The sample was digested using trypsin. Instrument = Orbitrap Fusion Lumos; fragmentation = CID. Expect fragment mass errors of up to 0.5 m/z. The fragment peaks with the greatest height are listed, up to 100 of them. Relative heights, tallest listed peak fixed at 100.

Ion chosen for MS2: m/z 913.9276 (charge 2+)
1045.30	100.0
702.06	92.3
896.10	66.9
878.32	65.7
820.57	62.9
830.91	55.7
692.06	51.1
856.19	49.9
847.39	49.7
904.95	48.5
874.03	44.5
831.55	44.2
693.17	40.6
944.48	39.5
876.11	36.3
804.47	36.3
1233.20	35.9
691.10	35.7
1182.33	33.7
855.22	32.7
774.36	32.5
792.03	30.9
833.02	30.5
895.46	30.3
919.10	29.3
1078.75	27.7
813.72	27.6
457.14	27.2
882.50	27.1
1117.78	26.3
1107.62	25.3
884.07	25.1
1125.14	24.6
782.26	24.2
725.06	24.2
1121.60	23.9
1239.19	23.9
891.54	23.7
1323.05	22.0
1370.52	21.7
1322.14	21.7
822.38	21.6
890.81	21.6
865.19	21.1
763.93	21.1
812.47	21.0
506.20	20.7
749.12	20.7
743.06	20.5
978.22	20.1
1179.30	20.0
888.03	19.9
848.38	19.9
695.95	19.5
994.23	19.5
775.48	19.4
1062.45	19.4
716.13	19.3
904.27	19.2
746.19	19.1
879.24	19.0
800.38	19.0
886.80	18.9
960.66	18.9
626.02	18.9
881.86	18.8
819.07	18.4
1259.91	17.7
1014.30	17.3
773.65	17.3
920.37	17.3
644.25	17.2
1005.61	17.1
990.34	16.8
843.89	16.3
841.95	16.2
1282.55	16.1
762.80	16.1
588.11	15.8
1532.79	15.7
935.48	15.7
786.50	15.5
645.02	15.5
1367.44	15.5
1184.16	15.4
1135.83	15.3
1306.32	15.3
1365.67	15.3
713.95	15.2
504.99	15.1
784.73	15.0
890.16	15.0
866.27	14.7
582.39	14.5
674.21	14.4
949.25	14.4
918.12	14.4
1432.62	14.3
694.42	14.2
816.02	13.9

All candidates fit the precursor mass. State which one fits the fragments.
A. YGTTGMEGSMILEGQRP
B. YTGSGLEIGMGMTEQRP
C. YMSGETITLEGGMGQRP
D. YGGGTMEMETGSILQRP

YMSGETITLEGGMGQRP, candidate C. Matched b and y ions stand at 6 for A, 4 for B, 16 for C and 4 for D.

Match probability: 99%
Identified fragments:
y10 1045.30
y7 702.06
y8 830.91
b16++ 856.19
precursor-H2O++ 904.95
y9 944.48
b11 1182.33
y4 457.14
b10 1125.14
b7 782.26
b12 1239.19
b13 or y13-H2O 1370.52
b8-H2O 865.19
b9-H2O 978.22
y5 588.11
b8-H2O isotope 866.27